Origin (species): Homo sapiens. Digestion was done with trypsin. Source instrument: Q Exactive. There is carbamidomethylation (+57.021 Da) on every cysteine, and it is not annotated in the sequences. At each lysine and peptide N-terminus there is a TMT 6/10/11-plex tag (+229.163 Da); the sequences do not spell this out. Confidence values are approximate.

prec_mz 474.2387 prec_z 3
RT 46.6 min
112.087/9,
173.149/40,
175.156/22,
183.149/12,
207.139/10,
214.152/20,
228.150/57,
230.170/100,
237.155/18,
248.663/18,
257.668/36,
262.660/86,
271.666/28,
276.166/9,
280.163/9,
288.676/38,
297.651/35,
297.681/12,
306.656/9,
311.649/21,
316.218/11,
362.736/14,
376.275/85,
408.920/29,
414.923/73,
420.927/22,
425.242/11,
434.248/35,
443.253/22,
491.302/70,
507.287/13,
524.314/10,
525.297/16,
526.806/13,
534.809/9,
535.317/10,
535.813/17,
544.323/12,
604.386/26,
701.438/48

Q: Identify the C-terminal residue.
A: It is lysine (K).

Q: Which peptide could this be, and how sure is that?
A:
1) S(ph)RS(ph)PLDK, 99%

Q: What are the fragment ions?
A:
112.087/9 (immonium R-NH3),
173.149/40 (none),
175.156/22 (none),
183.149/12 (none),
207.139/10 (none),
214.152/20 (none),
228.150/57 (b2-H3PO4²⁺),
230.170/100 (intact tag),
237.155/18 (none),
248.663/18 (none),
257.668/36 (none),
262.660/86 (none),
271.666/28 (none),
276.166/9 (none),
280.163/9 (none),
288.676/38 (none),
297.651/35 (none),
297.681/12 (none),
306.656/9 (none),
311.649/21 (b3-H3PO4²⁺),
316.218/11 (none),
362.736/14 (none),
376.275/85 (y1),
408.920/29 (none),
414.923/73 (none),
420.927/22 (none),
425.242/11 (none),
434.248/35 (none),
443.253/22 (none),
491.302/70 (y2),
507.287/13 (none),
524.314/10 (none),
525.297/16 (none),
526.806/13 (none),
534.809/9 (none),
535.317/10 (none),
535.813/17 (none),
544.323/12 (none),
604.386/26 (y3),
701.438/48 (y4)

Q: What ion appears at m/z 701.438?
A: m/z 701.438, ion y4, the last 4 residues (PLDK), charge 1+.